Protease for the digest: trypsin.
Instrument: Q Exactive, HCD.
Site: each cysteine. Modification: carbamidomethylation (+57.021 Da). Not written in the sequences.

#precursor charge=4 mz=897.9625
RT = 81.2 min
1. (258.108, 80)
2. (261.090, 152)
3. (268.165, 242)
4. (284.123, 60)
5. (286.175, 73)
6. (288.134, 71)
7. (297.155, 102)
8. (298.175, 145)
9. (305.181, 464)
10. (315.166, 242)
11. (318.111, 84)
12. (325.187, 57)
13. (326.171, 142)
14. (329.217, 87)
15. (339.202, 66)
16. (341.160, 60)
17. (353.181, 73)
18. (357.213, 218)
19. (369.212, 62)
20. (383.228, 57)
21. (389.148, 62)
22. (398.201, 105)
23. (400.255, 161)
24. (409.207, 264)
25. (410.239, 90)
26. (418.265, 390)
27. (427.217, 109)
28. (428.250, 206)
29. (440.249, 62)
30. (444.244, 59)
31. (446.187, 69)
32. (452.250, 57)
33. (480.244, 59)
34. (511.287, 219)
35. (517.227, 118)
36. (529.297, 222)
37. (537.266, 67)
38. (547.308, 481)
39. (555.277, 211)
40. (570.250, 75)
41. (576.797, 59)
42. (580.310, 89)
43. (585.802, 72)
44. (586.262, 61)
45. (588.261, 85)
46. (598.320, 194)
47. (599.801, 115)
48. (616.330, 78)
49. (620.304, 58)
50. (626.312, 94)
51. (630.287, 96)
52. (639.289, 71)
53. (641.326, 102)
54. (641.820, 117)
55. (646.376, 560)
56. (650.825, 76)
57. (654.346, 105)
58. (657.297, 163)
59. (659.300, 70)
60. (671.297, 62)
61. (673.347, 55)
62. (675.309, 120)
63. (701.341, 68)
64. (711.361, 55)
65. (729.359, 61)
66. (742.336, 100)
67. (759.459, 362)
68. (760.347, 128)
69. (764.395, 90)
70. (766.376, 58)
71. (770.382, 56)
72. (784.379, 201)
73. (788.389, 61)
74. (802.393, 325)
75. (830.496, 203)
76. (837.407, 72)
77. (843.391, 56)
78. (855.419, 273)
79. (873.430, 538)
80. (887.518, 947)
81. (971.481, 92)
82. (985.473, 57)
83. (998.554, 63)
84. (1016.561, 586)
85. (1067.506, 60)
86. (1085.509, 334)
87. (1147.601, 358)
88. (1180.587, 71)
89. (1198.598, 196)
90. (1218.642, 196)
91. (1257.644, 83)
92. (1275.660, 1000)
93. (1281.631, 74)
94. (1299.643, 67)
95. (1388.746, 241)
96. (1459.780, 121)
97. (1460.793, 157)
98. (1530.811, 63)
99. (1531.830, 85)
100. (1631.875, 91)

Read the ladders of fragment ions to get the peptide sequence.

In neutral form, the 4+ precursor at m/z 897.9625 has a mass of 3587.821 Da.

From the C-terminus, the y series, with water plus one proton (19.018) as its origin:
y? 305.181: +286.163 = an unread stretch
y? 418.265: +113.084 = L/I
y? 547.308: +129.043 = E
y? 646.376: +99.068 = V
y? 759.459: +113.083 = L/I
y? 830.496: +71.037 = A
y? 887.518: +57.022 = G
y? 1016.561: +129.043 = E
y? 1147.601: +131.040 = M
y? 1218.642: +71.041 = A
y? 1275.660: +57.018 = G
y? 1388.746: +113.086 = L/I
y? 1459.780: +71.034 = A
y? 1530.811: +71.031 = A
y? 1631.875: +101.064 = T
From the last y ion up to MH+: 1956.95 = an unread stretch

For the b series, read from the N-terminus and start from a proton (1.007):
b? 286.175: +285.168 = a gap (could be V + W, in either order)
b? 357.213: +71.038 = A
b? 428.250: +71.037 = A
b? 529.297: +101.047 = T
b? 616.330: +87.033 = S
b? 673.347: +57.017 = G
b? 802.393: +129.046 = E
b? 873.430: +71.037 = A
b? 1085.509: +212.079 = a gap (could be D + P, in either order)
b? 1198.598: +113.089 = L/I
b? 1299.643: +101.045 = T

The complement of y 1631.875 lies 658.32 from b 1299.643: an unread stretch

Reading, N- to C-terminus: {285.168}AATSGEA{212.079}LT{658.32}TAALGAMEGALVEL{286.163} (unresolved stretches are given as masses). Mass does not tell L from I, so L stands for either.

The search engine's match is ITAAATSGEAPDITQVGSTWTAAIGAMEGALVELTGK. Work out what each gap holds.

285.168 = ITA (calculated 285.169)
212.079 = PD (calculated 212.080)
658.32 = QVGSTW (calculated 658.307)
286.163 = TGK (calculated 286.164)
Calculated mass 3587.803 Da; observed 3587.821 Da.

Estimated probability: 99%
Assignments: 1275.660 y13 | 887.518 y9 | 1016.561 y10 | 646.376 y6 | 873.430 b10 | 547.308 y5 | 305.181 y3 | 418.265 y4 | 759.459 y7 | 1147.601 y11 | 1085.509 b12 | 802.393 b9 | 855.419 b10-H2O | 315.166 int(TAAA) | 268.165 b3-H2O | 1388.746 y14 | 529.297 b6 | 511.287 b6-H2O | 357.213 b4 | 555.277 int(PDITQ) | 428.250 b5 | 830.496 y8 | 784.379 b9-H2O | 1218.642 y12 | 1198.598 b13 | 598.320 b7-H2O | 400.255 y4-H2O | 1460.793 y15 M+1 | 261.090 int(ME) | 326.171 int(PDI) | 1459.780 y15 | 427.217 int(PDIT) | 654.346 int(PDITQV) | 1631.875 y17 | 410.239 b5-H2O | 329.217 a4 | 318.111 int(MEG) | 1257.644 y13-H2O | 258.108 int(GEA) | 616.330 b7 | 1281.631 b14-H2O | 286.175 b3 | 288.134 int(TW) | 1180.587 b13-H2O | 1299.643 b14 | 339.202 b4-H2O | 998.554 y10-H2O | 1530.811 y16 | 389.148 int(GAME) | 1067.506 b12-H2O | 284.123 int(APD) | 673.347 b8